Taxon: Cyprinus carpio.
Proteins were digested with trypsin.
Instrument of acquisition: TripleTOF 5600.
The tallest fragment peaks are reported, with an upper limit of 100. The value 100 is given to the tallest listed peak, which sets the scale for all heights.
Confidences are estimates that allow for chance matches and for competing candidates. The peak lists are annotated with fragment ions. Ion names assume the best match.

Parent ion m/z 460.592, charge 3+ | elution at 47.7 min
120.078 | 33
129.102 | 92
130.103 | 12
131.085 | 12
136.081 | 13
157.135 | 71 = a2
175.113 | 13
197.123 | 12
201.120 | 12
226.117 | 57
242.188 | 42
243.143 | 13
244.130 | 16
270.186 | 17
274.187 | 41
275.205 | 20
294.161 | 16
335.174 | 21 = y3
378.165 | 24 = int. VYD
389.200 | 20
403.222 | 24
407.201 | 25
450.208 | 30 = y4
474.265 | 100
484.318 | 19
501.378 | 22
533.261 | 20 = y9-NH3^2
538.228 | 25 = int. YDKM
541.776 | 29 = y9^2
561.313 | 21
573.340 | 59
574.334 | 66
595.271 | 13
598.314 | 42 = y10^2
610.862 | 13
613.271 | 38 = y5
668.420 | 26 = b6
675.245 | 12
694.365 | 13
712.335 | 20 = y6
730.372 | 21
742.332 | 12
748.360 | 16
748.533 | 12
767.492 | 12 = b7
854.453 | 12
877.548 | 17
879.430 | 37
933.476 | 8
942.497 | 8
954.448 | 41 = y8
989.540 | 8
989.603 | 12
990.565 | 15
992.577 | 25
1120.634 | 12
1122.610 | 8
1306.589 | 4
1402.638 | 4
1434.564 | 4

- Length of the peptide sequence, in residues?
  Peptide length = 12 residues.

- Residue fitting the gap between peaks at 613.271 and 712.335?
  It works out to 99.064, which fits valine (V) (residue mass 99.068).

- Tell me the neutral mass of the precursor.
  That works out to 1378.754 Da: (m/z − 1.00728) × 3.

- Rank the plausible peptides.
  AIIKLEVYDKMG
Confidence: 99%
Other contenders: nothing close